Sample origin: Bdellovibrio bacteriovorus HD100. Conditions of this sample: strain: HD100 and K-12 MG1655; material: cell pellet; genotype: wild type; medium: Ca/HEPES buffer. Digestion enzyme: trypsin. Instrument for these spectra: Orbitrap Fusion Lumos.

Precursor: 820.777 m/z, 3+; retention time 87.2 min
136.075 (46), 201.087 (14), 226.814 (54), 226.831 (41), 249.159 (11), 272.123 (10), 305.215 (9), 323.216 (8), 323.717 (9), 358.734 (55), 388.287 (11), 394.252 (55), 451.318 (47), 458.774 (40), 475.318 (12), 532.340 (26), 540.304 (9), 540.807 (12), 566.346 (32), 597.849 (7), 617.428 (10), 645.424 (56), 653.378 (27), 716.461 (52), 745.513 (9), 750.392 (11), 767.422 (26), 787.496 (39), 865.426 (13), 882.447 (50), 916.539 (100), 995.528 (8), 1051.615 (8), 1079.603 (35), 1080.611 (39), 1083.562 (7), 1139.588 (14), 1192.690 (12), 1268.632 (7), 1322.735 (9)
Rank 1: [+304.2071]-GLGIAAEYIEGSLDNSDK[+304.2071] (confident, 99%)
Molecular formula: C95[13C]14H176N22[15N]4O37
Matched intensity: 68%
Bond coverage: 15 of 17
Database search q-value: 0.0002
Source protein: Porin (Bd0574, Q6MQA4)
Position in protein: 314-331
Neutral mass: 2459.309 Da
Order not fixed by the main ion series: G1-L2, G11-S12
Assignments: 136.075 imm. Y, 201.087 internal-AE, 272.123 internal-AAE, 305.215 cleaved tag, 451.318 y1, 475.318 b2, 532.340 b3, 566.346 y2, 617.428 a4, 645.424 b4, 653.378 y3, 716.461 b5, 750.392 y4-NH3, 767.422 y4, 787.496 b6, 865.426 y5-NH3, 882.447 y5, 916.539 b7, 995.528 y6, 1051.615 a8, 1079.603 b8, 1080.611 b8 13C, 1139.588 y8, 1192.690 b9, 1268.632 y9